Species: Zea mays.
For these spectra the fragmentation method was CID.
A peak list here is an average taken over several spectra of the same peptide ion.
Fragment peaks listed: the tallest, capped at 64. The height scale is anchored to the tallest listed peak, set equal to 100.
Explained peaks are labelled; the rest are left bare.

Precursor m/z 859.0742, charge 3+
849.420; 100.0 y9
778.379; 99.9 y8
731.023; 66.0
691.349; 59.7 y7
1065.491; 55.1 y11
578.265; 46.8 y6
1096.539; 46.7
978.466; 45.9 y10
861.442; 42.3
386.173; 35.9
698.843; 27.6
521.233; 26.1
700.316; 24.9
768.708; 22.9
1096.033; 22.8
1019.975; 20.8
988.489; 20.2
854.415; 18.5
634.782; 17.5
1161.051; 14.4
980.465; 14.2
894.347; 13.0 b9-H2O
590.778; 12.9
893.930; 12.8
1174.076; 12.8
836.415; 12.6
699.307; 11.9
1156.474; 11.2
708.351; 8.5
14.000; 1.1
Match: SYTSVAN(deam)GMSGVLELSEASIESSGAK 60%